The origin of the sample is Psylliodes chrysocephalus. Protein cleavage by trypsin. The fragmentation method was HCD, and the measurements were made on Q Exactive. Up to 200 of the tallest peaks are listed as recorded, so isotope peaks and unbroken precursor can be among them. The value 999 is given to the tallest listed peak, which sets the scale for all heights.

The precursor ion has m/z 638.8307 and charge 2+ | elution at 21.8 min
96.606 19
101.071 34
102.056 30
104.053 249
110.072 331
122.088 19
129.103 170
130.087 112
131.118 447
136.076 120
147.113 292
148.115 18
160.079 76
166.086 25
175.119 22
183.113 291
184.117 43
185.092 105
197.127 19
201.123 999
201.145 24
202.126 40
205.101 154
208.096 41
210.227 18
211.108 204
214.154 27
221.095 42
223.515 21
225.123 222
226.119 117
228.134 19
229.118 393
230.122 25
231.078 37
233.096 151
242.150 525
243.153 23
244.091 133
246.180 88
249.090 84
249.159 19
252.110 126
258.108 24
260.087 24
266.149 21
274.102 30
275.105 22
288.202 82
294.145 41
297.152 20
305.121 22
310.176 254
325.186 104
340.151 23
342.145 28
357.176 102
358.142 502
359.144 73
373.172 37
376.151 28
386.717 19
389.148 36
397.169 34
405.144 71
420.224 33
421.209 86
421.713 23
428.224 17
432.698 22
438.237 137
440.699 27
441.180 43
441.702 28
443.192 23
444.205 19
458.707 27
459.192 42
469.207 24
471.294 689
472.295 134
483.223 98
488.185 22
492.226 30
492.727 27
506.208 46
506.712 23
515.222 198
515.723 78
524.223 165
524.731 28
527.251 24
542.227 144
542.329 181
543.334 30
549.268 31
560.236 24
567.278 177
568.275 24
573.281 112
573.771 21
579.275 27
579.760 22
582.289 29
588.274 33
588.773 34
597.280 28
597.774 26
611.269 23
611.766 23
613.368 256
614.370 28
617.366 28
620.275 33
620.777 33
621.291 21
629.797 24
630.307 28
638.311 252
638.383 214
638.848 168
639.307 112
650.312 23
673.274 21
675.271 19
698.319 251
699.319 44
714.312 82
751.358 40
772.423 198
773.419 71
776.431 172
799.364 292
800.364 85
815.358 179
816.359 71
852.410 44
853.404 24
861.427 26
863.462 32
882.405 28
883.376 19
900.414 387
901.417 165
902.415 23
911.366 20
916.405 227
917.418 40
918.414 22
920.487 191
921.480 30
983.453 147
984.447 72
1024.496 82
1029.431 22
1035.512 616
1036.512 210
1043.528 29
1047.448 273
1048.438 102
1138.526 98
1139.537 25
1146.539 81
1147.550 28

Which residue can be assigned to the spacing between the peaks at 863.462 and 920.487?
The match is glycine (G): gap 57.025, residue mass 57.021.

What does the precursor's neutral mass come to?
1275.647 Da, found by subtracting 1.00728 from the m/z and multiplying the difference by 2.

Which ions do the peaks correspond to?
147.113: y1; 246.180: y2; 471.294: y4; 542.329: y5; 613.368: y6; 776.431: y7; 863.462: y8; 920.487: y9; 1035.512: y10; 582.289: y11++; 242.150: b2; 357.176: b3; 129.103: y1-H2O; 130.087: y1-NH3; 1146.539: y11-NH3; 573.281: y11-H2O++; 573.771: y11-NH3++; 225.123: b2-NH3; 340.151: b3-NH3; 397.169: b4-NH3; 483.223: b5-H2O; 214.154: a2; 260.087: internal DGS; 325.186: internal PQV; 101.071: imm. Q; 136.076: imm. Y; 148.115: y1 M+1; 243.153: b2 M+1; 472.295: y4 M+1; 543.334: y5 M+1; 614.370: y6 M+1; 1036.512: y10 M+1; 1147.550: y11-NH3 M+1

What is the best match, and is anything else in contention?
LQDGSYAAPQVK
Confidence: very high, 99%
Could also be: none found
Probably mixed in: EVM(+15.99)TTMEQYK, charge 2, m/z 638.28; its peaks: 229.118: b2; 310.176: y2; 376.151: b3; 438.237: y3; 567.278: y4; 698.319: y5; 799.364: y6; 900.414: y7; 1047.448: y8